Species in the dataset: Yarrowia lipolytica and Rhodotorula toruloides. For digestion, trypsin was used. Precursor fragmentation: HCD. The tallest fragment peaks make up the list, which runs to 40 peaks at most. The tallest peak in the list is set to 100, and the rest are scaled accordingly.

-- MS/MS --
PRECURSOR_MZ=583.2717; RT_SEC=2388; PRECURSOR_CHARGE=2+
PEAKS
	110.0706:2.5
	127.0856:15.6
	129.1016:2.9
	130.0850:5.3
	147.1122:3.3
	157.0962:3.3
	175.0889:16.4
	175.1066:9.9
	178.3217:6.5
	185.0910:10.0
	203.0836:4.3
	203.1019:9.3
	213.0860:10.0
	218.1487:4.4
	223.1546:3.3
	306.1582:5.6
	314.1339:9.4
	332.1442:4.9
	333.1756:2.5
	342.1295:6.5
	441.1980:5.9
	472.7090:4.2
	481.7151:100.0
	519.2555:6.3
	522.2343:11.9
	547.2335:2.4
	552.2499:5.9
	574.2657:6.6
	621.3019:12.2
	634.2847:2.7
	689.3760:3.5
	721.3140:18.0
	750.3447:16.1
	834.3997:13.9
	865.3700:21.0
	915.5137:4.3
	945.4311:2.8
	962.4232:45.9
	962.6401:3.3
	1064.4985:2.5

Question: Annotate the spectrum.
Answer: y1-H2O at 129.1016; y1-NH3 at 130.0850; y1 at 147.1122; a2 at 175.1066; b2-H2O at 185.0910; b2 at 203.1019; y2 at 218.1487; b3-H2O at 314.1339; b3 at 332.1442; y3 at 333.1756; y4 at 519.2555; precursor-H2O 2+ at 574.2657; y5 at 634.2847; y6 at 721.3140; y7 at 834.3997; y8-H2O at 945.4311; y9 at 1064.4985

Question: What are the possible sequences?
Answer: TTEISDWDAK, 0.99
Likely interfering peptide: AMPDEVSEMR/2 at m/z 582.75, with b2 at 203.0836; y2 at 306.1582; y4 at 522.2343; y5 at 621.3019; y6 at 750.3447; y7 at 865.3700; y8 at 962.4232